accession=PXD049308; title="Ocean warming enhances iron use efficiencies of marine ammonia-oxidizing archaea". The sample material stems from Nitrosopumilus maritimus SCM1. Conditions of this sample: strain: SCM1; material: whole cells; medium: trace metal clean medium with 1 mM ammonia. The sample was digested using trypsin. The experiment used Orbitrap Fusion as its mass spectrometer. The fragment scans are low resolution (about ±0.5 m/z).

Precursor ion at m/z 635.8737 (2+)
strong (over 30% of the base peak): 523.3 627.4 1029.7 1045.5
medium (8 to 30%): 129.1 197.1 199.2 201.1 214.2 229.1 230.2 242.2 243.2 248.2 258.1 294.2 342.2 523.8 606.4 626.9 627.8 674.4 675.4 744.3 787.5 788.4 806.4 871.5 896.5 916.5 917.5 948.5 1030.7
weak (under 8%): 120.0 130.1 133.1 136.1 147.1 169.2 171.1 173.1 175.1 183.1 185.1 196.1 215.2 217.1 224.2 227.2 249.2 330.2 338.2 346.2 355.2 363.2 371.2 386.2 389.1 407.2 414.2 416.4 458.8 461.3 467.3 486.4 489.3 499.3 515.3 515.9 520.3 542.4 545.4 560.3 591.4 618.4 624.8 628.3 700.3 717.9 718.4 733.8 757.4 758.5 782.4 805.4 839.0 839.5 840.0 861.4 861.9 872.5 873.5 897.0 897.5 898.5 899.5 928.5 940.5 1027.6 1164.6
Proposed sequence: QILELEEIKR, 99%
Modified residues: none
Formula: C56H99N15O18
Intensity explained: 23%
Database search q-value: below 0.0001
Species: Nitrosopumilus maritimus
Fragment ions:
175.1,y1
214.2,a2
224.2,b2-H2O
242.2,b2
338.2,b3-NH3
355.2,b3
416.4,y3
467.3,b4-NH3
545.4,y4
626.9,p-H2O(2+)
674.4,y5
787.5,y6
898.5,y7-H2O
916.5,y7
917.5,y7 isotope
1029.7,y8
1030.7,y8 isotope